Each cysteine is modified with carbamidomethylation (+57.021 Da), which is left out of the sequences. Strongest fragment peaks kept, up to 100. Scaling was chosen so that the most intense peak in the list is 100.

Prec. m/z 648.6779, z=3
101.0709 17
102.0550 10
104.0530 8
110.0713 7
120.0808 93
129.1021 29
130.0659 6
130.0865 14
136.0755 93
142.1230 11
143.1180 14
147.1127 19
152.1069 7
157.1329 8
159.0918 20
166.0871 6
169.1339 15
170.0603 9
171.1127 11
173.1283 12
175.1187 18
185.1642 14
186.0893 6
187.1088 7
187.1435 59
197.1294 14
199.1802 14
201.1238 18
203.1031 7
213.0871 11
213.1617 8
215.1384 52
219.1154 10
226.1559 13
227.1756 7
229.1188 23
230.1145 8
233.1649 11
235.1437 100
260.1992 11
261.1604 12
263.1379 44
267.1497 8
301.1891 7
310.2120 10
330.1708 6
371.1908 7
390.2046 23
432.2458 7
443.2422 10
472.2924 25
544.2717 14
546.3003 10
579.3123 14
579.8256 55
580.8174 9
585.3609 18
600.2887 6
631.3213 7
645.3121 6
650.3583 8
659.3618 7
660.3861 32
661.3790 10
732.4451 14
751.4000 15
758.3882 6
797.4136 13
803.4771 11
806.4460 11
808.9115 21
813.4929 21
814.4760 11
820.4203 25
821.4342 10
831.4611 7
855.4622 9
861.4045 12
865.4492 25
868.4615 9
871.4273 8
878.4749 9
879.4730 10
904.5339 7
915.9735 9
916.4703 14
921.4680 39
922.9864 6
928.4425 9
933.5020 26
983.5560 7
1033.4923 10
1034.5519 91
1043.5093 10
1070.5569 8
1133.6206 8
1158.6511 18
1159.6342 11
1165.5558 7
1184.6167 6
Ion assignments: 175.1187 (y1), 660.3861 (y6), 820.4203 (y7), 933.5020 (y8), 1158.6511 (y10), 579.8256 (y10^2+), 751.4000 (y13^2+), 808.9115 (y14^2+), 865.4492 (y15^2+), 915.9735 (y16^2+), 215.1384 (b2), 443.2422 (b4), 546.3003 (y5-NH3), 916.4703 (y8-NH3), 197.1294 (b2-H2O), 310.2120 (b3-H2O), 187.1435 (a2), 120.0808 (Imm-F)
What it could be:
- LTLDLDDPKLCPGFALR (99%)
Precursor mass error: -3.5 ppm; Share of listed intensity explained: 30%; Cleavages seen: 9 of 16; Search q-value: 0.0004; Order not fixed by the main ion series: L5-D7, P8-K9, P12-L16

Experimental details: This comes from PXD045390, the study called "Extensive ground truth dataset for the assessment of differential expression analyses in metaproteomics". Digest: trypsin. Acquisition: HCD on Orbitrap Exploris 480.